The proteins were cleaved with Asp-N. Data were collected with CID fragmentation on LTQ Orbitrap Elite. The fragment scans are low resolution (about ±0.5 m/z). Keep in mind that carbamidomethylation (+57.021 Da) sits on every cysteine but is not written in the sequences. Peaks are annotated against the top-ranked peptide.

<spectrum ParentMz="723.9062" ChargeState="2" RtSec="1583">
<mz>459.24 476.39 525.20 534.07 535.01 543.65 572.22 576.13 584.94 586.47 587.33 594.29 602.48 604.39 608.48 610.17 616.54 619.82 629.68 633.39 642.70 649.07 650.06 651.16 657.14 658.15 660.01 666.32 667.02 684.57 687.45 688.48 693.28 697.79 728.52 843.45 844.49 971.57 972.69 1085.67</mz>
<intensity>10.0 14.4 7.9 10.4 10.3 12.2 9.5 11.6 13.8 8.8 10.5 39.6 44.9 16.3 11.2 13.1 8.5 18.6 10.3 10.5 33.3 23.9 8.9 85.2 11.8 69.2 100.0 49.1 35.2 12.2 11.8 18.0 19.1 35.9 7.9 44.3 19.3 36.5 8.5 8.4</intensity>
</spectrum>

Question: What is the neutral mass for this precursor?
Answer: Evaluating 2 × (m/z − 1.00728) gives 1445.798 Da.

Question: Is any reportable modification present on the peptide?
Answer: None.

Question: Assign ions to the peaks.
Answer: 459.24 = y(4)-NH3, 476.39 = y(4), 586.47 = y(5)-H2O, 587.33 = y(5)-NH3, 602.48 = b(6), 604.39 = y(5), 651.16 = b(12) 2+, 666.32 = y(12) 2+, 843.45 = b(8), 844.49 = b(8) M+1, 971.57 = b(9), 972.69 = b(9) M+1, 1085.67 = b(10)

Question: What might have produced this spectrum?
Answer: {"DATSARIKKNTNK": "99%"}

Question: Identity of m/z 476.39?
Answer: Peak at m/z 476.39, assigned y(4): the last 4 residues (NTNK), charge 1+.